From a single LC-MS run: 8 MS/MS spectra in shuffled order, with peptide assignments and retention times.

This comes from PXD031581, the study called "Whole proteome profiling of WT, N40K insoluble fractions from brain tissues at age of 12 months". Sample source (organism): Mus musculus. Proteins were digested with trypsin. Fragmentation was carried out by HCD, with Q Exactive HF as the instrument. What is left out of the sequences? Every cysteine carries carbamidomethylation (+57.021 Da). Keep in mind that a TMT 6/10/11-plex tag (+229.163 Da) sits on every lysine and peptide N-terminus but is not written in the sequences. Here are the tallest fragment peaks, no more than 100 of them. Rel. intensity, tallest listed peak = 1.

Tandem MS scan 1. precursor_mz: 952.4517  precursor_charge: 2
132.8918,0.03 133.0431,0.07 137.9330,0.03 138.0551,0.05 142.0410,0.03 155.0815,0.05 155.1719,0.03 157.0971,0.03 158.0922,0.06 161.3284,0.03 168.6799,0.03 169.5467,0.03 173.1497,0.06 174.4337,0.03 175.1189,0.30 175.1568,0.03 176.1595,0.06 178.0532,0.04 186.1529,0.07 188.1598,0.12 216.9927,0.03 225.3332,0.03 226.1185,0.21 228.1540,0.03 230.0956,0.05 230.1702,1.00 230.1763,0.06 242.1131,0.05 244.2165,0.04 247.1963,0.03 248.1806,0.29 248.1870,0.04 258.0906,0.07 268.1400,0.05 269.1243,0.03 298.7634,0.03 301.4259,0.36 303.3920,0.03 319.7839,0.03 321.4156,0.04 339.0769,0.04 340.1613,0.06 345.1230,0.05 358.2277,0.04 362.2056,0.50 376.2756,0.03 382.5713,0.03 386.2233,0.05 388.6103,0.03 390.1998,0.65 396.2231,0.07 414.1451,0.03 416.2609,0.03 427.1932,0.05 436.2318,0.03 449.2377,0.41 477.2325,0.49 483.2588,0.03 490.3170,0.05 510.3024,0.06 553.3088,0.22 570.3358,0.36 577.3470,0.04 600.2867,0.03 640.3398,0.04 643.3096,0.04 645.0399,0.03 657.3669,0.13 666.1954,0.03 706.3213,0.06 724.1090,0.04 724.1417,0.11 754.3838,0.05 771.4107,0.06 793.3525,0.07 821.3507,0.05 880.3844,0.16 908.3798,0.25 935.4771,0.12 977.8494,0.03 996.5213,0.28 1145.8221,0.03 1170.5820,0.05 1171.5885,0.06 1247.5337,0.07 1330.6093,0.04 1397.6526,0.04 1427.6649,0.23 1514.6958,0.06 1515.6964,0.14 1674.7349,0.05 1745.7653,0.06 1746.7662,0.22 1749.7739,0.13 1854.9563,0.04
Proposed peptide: CSPCSSPQNSPGLQR
Probability correct: 0.99
Assignments:
230.1702 → cleaved tag
390.1998 → b1+
362.2056 → a1+
477.2325 → b2+
449.2377 → a2+
570.3358 → y5+
175.1189 → y1+
996.5213 → y9+
908.3798 → b6+
1427.6649 → y13+
553.3088 → y5-NH3+
226.1185 → int PQ
880.3844 → a6+
657.3669 → y6+
396.2231 → int PGLQ
133.0431 → immonium C(cam)
793.3525 → a5+
1247.5337 → b9+
258.0906 → int PC
1171.5885 → y11+ 13C
771.4107 → y7+
340.1613 → int PQN
158.0922 → y1-NH3+
1514.6958 → y14+
155.0815 → int PG
754.3838 → y7-NH3+
427.1932 → int SPQN
821.3507 → b5+
242.1131 → int SPG
345.1230 → int SPC
1170.5820 → y11+
230.0956 → int PC-CO
1330.6093 → y12+
640.3398 → y6-NH3+
416.2609 → y3+
Elution time: 23.4 minutes

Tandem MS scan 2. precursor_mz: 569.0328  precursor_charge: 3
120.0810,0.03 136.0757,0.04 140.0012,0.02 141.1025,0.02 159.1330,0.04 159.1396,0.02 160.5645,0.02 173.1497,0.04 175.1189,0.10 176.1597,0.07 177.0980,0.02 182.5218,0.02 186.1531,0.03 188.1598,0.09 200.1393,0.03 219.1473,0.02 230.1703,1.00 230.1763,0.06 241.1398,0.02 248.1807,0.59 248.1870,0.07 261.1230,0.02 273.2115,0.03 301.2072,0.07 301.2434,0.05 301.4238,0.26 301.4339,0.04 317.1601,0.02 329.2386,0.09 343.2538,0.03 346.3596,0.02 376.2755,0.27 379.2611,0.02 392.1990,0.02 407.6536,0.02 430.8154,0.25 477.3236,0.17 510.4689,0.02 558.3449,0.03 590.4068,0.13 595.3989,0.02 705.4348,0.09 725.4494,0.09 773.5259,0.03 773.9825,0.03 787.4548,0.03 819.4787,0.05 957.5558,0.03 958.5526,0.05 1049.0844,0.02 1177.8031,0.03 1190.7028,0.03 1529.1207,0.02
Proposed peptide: VKSLNDITK
Probability correct: 0.99
Assignments:
230.1703 → cleaved tag
376.2755 → y1+
477.3236 → y2+
590.4068 → y3+
329.2386 → b1+
705.4348 → y4+
819.4787 → y5+
301.2434 → a1+
558.3449 → b6++
773.5259 → b3+
Elution time: 49.1 minutes

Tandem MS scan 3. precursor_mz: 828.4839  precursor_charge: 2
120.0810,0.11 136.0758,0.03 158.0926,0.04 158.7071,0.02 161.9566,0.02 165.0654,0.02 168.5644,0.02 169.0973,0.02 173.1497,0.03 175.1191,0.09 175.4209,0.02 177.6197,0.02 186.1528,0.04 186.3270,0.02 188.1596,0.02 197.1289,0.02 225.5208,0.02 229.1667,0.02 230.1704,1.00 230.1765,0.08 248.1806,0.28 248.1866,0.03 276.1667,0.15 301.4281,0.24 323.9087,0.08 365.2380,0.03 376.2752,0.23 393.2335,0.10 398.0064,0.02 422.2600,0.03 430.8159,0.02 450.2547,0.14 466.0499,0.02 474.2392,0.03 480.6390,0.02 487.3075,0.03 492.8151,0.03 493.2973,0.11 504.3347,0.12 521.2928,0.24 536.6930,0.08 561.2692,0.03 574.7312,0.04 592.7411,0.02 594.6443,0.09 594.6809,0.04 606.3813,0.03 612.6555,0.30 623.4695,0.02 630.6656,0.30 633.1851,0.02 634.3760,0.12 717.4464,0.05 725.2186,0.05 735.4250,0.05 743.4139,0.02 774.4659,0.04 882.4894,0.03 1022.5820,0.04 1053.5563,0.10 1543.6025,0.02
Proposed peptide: YGAITFGNVQK
Probability correct: 0.99
Assignments:
230.1704 → cleaved tag
521.2928 → b3+
376.2752 → y1+
450.2547 → b2+
504.3347 → y2+
634.3760 → b4+
493.2973 → a3+
120.0810 → immonium F
1053.5563 → b8+
393.2335 → b1+
717.4464 → y4+
735.4250 → b5+
1022.5820 → y7+
774.4659 → y5+
606.3813 → a4+
487.3075 → y2-NH3+
365.2380 → a1+
422.2600 → a2+
882.4894 → b6+
136.0758 → immonium Y
Elution time: 69.5 minutes

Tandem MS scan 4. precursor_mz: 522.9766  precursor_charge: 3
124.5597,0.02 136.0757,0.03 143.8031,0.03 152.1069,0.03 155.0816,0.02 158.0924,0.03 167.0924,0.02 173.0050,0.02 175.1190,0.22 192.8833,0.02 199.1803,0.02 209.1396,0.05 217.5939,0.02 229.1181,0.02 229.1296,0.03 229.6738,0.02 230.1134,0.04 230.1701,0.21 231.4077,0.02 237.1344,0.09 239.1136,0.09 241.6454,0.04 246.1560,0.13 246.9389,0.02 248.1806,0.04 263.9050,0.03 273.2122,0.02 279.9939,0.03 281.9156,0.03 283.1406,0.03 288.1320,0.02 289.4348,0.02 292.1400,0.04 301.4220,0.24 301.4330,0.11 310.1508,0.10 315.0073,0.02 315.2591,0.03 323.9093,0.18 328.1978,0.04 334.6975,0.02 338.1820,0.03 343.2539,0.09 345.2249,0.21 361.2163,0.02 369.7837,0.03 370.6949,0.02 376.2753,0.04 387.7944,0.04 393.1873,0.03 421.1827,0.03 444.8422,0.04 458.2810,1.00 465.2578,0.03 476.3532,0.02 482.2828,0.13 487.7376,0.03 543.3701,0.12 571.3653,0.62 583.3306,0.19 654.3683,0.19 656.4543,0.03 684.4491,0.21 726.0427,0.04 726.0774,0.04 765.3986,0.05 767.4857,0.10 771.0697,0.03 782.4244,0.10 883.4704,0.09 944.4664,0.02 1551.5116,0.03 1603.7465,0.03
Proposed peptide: LDLLTQATHVAR
Probability correct: 0.99
Assignments:
458.2810 → b2+
571.3653 → b3+
175.1190 → y1+
230.1701 → cleaved tag
345.2249 → y3+
684.4491 → b4+
583.3306 → y5+
654.3683 → y6+
482.2828 → y4+
246.1560 → y2+
543.3701 → a3+
782.4244 → y7+
767.4857 → b5-H2O+
310.1508 → int ATH
239.1136 → int TH
343.2539 → b1+
237.1344 → int HV
883.4704 → y8+
209.1396 → int HV-CO
765.3986 → y7-NH3+
328.1978 → y3-NH3+
241.6454 → y4++
230.1134 → int TQ
292.1400 → int ATH-H2O
315.2591 → a1+
656.4543 → a4+
465.2578 → y4-NH3+
338.1820 → int THV
229.1296 → y2-NH3+
158.0924 → y1-NH3+
229.1181 → int DL
Elution time: 80.5 minutes

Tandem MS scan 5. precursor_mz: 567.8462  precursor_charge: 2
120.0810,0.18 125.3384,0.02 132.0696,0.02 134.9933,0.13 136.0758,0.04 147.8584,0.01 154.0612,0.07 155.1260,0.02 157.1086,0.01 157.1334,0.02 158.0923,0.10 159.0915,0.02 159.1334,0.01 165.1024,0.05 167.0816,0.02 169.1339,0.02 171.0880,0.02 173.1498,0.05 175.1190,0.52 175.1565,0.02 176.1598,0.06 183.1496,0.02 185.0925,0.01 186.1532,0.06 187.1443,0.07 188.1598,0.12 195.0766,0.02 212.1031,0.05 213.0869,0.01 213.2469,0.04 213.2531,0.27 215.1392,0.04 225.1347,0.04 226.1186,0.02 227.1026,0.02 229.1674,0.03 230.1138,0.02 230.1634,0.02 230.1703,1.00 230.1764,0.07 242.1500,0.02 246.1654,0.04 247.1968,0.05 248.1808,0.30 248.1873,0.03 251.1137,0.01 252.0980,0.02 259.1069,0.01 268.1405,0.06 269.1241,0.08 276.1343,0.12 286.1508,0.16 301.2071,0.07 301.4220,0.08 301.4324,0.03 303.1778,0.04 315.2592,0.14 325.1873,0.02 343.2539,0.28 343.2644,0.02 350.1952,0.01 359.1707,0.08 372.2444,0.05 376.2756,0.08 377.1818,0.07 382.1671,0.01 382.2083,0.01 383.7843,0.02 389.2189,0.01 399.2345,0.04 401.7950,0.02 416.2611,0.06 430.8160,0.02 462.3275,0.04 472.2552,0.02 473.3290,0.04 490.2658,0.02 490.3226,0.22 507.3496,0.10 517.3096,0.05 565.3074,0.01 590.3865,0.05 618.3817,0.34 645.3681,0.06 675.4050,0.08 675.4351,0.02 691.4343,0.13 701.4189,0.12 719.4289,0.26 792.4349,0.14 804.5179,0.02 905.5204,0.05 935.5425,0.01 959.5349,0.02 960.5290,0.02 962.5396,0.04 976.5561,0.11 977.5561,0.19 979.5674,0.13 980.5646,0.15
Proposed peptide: LFQTIQR
Probability correct: 0.99
Assignments:
230.1703 → cleaved tag
175.1190 → y1+
618.3817 → b3+
343.2539 → b1+
719.4289 → b4+
490.3226 → b2+
120.0810 → immonium F
286.1508 → y2-NH3+
792.4349 → y6+
315.2592 → a1+
691.4343 → a4+
701.4189 → b4-H2O+
158.0923 → y1-NH3+
359.1707 → int FQT-H2O
377.1818 → int FQT
416.2611 → y3+
645.3681 → y5+
590.3865 → a3+
517.3096 → y4+
303.1778 → y2+
462.3275 → a2+
399.2345 → y3-NH3+
490.2658 → int FQTI
157.1086 → y1-H2O+
Elution time: 48.6 minutes

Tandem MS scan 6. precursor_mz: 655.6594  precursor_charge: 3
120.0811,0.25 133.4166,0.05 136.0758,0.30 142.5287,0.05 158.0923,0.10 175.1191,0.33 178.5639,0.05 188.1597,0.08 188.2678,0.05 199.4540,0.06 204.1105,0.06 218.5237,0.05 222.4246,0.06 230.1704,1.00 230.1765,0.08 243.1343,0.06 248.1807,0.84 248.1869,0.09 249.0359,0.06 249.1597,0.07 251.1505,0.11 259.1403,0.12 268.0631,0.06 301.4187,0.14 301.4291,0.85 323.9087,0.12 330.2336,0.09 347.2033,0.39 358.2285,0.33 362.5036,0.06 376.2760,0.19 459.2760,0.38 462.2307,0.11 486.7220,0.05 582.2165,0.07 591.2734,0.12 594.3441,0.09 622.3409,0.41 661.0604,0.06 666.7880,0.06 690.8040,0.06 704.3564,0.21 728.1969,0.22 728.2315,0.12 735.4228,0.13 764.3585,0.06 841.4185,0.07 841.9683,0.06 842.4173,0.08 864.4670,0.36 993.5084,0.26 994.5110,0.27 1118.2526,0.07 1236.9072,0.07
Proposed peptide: QTYLEEMHLEDATR
Probability correct: 0.99
Assignments:
230.1704 → cleaved tag
622.3409 → b3+
347.2033 → y3+
459.2760 → b2+
864.4670 → b5+
358.2285 → b1+
175.1191 → y1+
136.0758 → immonium Y
994.5110 → b6+ 13C
993.5084 → b6+
704.3564 → y6+
735.4228 → b4+
591.2734 → y5+
259.1403 → y2-NH3+
462.2307 → y4+
158.0923 → y1-NH3+
330.2336 → a1+
594.3441 → a3+
842.4173 → y7+ 13C
841.4185 → y7+
Elution time: 57.7 minutes

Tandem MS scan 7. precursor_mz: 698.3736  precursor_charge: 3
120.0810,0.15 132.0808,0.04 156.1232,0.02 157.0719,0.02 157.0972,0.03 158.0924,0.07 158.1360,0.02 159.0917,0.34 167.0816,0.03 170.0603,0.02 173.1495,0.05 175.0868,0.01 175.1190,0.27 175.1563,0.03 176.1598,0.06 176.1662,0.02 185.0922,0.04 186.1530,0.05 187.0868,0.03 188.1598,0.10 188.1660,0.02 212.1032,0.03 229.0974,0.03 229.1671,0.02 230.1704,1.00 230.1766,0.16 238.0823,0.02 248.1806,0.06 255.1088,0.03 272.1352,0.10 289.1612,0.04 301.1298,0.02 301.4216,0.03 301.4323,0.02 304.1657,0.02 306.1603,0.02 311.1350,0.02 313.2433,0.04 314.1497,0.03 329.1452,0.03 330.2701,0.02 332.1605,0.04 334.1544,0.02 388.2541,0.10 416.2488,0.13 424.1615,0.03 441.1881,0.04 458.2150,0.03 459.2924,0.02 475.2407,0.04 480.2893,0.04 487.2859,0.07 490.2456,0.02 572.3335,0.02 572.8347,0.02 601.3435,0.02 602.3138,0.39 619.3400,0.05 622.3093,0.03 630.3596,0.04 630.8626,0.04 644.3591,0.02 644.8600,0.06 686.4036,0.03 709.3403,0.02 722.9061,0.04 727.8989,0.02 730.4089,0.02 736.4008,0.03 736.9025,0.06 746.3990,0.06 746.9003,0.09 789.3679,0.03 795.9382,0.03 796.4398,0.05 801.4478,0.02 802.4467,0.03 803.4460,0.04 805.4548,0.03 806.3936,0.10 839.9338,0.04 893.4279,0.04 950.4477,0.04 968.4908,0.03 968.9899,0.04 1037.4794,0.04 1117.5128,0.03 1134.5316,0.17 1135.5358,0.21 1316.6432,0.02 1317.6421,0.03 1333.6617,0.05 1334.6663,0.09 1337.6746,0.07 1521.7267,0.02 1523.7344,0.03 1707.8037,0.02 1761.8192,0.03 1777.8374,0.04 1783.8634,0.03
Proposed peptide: WADKPSGSPSFWNR
Probability correct: 0.99
Assignments:
230.1704 → cleaved tag
602.3138 → b3+
159.0917 → immonium W
175.1190 → y1+
1135.5358 → y10+ 13C
1134.5316 → y10+
120.0810 → immonium F
416.2488 → b1+
806.3936 → y6+
388.2541 → a1+
272.1352 → y2-NH3+
746.9003 → y11++ 13C
487.2859 → b2+
158.0924 → y1-NH3+
746.3990 → y11++
332.1605 → int PSF
1037.4794 → y9+
950.4477 → y8+
289.1612 → y2+
893.4279 → y7+
475.2407 → y3+
480.2893 → b4++
622.3093 → y4+
1117.5128 → y10-NH3+
329.1452 → int PSGS
314.1497 → int PSF-H2O
458.2150 → y3-NH3+
736.4008 → b10++
789.3679 → y6-NH3+
459.2924 → a2+
644.3591 → b8++
572.8347 → b6++ 13C
572.3335 → b6++
709.3403 → y5+
Elution time: 64.0 minutes

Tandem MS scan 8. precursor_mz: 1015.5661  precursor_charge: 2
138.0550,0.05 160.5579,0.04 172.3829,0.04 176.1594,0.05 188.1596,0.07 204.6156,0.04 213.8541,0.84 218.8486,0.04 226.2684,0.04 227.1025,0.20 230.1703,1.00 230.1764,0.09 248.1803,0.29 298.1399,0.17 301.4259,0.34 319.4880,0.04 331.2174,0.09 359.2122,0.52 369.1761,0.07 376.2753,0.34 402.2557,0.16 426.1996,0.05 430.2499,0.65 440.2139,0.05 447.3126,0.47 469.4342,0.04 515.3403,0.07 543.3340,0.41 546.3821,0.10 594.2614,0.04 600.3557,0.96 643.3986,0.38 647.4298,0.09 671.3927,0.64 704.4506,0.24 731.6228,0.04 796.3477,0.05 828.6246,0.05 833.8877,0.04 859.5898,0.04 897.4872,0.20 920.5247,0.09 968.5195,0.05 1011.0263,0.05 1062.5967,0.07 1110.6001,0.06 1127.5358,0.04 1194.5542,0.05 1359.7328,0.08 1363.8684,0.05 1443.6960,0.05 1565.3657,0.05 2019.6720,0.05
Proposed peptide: EALGAPEAAASEGTVAK
Probability correct: 0.99
Assignments:
230.1703 → cleaved tag
600.3557 → b4+
430.2499 → b2+
671.3927 → b5+
359.2122 → b1+
447.3126 → y2+
543.3340 → b3+
643.3986 → a5+
376.2753 → y1+
704.4506 → y5+
227.1025 → int PE
897.4872 → b7+
298.1399 → int APE
402.2557 → a2+
546.3821 → y3+
647.4298 → y4+
331.2174 → a1+
920.5247 → y7+
1359.7328 → y12+
1062.5967 → y9+
369.1761 → int APEA
515.3403 → a3+
1110.6001 → b10+
440.2139 → int PEAAA
968.5195 → b8+
Elution time: 47.4 minutes